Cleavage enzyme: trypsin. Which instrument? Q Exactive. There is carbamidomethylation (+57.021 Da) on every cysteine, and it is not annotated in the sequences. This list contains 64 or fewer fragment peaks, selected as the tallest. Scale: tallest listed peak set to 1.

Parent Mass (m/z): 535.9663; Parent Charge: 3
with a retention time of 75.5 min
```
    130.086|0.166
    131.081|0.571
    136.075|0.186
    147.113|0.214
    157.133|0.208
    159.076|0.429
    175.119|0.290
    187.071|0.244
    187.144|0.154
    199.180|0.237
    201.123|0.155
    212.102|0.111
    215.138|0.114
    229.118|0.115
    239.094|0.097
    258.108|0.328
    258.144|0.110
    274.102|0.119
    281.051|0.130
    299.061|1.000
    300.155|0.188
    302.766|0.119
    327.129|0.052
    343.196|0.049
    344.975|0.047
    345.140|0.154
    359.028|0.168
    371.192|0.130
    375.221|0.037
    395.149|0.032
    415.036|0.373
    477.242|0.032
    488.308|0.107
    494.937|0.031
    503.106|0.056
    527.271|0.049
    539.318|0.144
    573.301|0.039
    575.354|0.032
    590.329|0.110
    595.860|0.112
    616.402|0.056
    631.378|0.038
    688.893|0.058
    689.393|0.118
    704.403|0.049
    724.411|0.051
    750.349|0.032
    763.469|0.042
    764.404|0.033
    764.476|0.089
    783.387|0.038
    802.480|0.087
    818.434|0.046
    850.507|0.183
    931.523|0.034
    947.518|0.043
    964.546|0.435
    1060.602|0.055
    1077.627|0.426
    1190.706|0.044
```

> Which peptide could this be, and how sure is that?
1. ASADAILNSFKLVEK 99%

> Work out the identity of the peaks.
y1 at 147.113; y3 at 375.221; y4 at 488.308; y5 at 616.402; y6 at 763.469; y7 at 850.507; y8 at 964.546; y9 at 1077.627; y9^2 at 539.318; y10 at 1190.706; y10^2 at 595.860; y11^2 at 631.378; y12^2 at 688.893; y13^2 at 724.411; b2 at 159.076; b4 at 345.140; y1-17 at 130.086; y2-18 at 258.144; y8-17 at 947.518; y9-17 at 1060.602; b3-18 at 212.102; b4-18 at 327.129; a2 at 131.081; internal-AD at 187.071; internal-VE-28 at 201.123; internal-VE at 229.118; internal-ADA at 258.108; internal-SAD at 274.102; internal-DAI at 300.155; internal-ADAI at 371.192; internal-NSFK at 477.242

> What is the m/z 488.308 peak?
That's y4 at m/z 488.308, in other words the last 4 residues (LVEK), charge 1+.